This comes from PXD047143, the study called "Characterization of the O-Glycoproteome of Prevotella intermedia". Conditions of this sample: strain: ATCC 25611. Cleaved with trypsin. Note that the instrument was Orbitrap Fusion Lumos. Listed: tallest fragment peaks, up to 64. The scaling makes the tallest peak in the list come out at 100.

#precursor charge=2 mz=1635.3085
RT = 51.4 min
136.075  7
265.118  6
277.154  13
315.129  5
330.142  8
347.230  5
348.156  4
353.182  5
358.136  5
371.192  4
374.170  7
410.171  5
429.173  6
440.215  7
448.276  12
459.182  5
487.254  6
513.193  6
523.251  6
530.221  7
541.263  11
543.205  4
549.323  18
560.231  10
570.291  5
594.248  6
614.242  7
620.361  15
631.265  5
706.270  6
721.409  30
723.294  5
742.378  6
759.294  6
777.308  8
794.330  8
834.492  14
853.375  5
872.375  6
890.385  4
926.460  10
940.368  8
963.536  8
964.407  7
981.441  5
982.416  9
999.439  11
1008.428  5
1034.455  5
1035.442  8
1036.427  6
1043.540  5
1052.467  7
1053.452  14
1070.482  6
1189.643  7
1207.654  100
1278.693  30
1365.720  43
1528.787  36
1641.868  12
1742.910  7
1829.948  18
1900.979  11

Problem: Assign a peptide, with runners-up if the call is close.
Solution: IYYTTNNEAPTTASTLYSAPFELTATTTVK
Confidence: very high
Runners-up: none in contention

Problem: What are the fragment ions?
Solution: 347.230 y3, 448.276 y4, 549.323 y5, 620.361 y6, 721.409 y7, 834.492 y8, 963.536 y9, 1207.654 y11, 1278.693 y12, 1365.720 y13, 1528.787 y14, 1641.868 y15, 1742.910 y16, 1829.948 y17, 1900.979 y18, 277.154 b2, 440.215 b3, 541.263 b4, 999.439 b8, 1070.482 b9, 1189.643 y11-H2O, 1043.540 y20-NH3(2+), 523.251 b4-H2O, 853.375 b7-NH3, 982.416 b8-NH3, 1052.467 b9-H2O, 1053.452 b9-NH3, 265.118 int(YT), 315.129 int(NEA), 330.142 int(TNN), 358.136 int(NNE), 371.192 int(APTT), 374.170 int(PFE), 429.173 int(NNEA), 459.182 int(TNNE), 487.254 int(PFEL), 136.075 imm(Y)

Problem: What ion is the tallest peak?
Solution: m/z 1207.654 is assigned as y11, that is, the last 11 residues (PFELTATTTVK), charge 1+.

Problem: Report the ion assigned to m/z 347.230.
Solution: m/z 347.230 corresponds to y3, i.e. the last 3 residues (TVK), charge 1+.

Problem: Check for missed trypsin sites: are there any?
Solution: Missed cleavages: none.

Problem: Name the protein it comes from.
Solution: Chitobiase (CTM58_04330, A0A2M8TL62), residues 182 to 211; the same sequence is also encoded elsewhere (other genes: 11).